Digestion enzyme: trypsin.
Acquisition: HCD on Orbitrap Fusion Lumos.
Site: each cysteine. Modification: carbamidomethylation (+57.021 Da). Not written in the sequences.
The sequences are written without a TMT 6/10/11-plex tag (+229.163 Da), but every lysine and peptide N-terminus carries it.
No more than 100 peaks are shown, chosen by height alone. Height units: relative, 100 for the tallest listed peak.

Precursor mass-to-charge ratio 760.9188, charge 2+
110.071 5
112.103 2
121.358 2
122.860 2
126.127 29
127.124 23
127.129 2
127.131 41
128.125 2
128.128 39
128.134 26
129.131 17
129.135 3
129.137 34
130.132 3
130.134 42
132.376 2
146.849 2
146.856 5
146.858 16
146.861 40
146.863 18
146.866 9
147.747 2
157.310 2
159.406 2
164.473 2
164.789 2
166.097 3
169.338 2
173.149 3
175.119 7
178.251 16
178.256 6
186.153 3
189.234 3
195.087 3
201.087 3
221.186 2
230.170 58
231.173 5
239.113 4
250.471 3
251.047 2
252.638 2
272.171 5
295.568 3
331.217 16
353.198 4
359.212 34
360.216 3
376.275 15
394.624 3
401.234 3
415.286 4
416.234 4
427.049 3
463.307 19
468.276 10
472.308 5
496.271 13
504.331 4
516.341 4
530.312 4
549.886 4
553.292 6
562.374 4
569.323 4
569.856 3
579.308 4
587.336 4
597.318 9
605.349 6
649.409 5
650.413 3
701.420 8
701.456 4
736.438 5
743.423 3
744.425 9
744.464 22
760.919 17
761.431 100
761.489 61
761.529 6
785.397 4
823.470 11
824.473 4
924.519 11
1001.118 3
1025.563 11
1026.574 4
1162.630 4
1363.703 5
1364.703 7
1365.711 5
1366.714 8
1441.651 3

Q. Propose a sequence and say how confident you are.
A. EHTTSSSVSK, almost certain, 99%

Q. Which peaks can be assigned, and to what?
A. 230.170: cleaved tag, 130.134: reporter, 127.131: reporter, 128.128: reporter, 129.137: reporter, 359.212: b1, 126.127: reporter, 128.134: reporter, 127.124: reporter, 463.307: y2, 129.131: reporter, 760.919: prec 2+, 331.217: a1, 376.275: y1, 496.271: b2, 1025.563: y8, 924.519: y7, 823.470: y6, 468.276: a2, 597.318: b3, 649.409: y4, 110.071: imm H, 231.173: cleaved tag M+1, 736.438: y5, 579.308: b3-H2O, 569.323: a3, 785.397: b5, 1026.574: y8 M+1, 1162.630: y9, 562.374: y3, 824.473: y6 M+1, 130.132: reporter, 360.216: b1 M+1, 650.413: y4 M+1, 129.135: reporter, 127.129: reporter, 128.125: reporter